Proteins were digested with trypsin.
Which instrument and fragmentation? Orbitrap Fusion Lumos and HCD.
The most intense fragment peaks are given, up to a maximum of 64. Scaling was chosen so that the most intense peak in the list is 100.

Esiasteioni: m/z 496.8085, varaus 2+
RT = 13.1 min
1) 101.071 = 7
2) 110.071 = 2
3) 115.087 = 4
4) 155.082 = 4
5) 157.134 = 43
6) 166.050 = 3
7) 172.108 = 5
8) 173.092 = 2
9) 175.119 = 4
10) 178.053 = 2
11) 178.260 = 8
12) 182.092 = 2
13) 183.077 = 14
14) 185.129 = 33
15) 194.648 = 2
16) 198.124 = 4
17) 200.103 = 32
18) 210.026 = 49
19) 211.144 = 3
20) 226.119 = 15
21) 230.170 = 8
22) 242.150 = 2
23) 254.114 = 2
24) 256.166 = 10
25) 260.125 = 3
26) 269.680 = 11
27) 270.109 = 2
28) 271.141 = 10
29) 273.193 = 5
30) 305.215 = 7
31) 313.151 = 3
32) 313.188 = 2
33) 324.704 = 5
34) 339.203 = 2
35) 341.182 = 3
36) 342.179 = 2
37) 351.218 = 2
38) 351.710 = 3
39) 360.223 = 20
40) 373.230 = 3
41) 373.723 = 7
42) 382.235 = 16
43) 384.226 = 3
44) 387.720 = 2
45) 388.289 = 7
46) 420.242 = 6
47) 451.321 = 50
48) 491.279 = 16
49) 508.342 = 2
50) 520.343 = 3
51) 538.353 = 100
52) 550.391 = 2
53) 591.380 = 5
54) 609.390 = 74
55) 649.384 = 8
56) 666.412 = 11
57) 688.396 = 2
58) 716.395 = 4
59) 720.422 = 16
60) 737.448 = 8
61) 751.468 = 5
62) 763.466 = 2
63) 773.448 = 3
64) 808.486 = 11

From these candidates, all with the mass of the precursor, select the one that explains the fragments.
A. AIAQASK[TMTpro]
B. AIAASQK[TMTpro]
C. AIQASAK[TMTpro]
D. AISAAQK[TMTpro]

Candidate A. Totals of matched b and y ions: 8 for A, 6 for B, 6 for C and 3 for D.

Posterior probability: 98%
Fragment matches: immonium Q (101.071); a2 (157.134); internal-AQ-CO (172.108); b2 (185.129); internal-AQ (200.103); b3 (256.166); internal-AQA (271.141); intact tag (305.215); internal-IAQ (313.188); y4-H2O^2 (360.223); b4 (384.226); y1 (451.321); y2-H2O (520.343); y2 (538.353); y3-H2O (591.380); y3 (609.390); y4-NH3 (720.422); y4 (737.448); y5 (808.486)